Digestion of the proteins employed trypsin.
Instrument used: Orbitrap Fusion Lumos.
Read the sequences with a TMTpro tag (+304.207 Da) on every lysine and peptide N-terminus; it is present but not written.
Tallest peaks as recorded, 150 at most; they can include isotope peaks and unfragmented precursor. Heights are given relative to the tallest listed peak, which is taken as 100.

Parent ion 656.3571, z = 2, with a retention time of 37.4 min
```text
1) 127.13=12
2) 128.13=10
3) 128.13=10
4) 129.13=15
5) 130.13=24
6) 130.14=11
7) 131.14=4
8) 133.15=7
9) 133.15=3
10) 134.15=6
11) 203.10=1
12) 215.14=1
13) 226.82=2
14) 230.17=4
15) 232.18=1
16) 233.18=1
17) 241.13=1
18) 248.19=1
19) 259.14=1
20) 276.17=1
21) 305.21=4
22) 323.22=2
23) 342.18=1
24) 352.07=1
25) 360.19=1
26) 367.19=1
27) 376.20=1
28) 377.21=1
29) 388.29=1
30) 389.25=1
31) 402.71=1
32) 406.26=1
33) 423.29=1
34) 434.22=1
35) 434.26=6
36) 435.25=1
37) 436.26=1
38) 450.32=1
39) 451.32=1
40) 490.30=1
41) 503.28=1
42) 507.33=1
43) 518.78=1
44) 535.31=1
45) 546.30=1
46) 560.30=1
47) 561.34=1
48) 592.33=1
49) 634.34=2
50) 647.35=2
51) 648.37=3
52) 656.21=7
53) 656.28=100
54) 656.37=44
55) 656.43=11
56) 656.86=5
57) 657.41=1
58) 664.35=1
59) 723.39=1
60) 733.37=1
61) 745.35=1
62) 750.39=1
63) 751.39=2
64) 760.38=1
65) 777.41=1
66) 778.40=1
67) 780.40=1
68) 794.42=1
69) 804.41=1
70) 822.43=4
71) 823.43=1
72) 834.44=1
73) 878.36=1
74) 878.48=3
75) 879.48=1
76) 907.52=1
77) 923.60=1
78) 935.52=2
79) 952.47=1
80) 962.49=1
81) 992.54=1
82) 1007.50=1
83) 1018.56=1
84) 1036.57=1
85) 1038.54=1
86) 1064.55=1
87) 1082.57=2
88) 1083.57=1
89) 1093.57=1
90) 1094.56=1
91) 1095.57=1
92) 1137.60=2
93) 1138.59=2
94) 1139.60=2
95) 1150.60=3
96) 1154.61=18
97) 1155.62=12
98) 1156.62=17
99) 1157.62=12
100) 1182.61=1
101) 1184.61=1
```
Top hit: ETESALTTR [very high]
Matched intensity: 33%; Cleavages seen: 8 of 8; Measured neutral mass: 1310.700 Da; Residues whose order the peaks leave open: none
Fragment assignments:
127.13	tag reporter
128.13	tag reporter
128.13	tag reporter
129.13	tag reporter
130.13	tag reporter
130.14	tag reporter
131.14	tag reporter
133.15	tag reporter
133.15	tag reporter
134.15	tag reporter
259.14	y2-NH3
276.17	y2
305.21	whole tag
360.19	y3-NH3
377.21	y3
406.26	a1
434.26	b1
490.30	y4
561.34	y5
647.35	precursor-H2O++
648.37	y6
664.35	b3
733.37	b4-H2O
760.38	y7-NH3
777.41	y7
804.41	b5-H2O
1137.60	b8
1138.59	b8 isotope
1139.60	b8 2nd isotope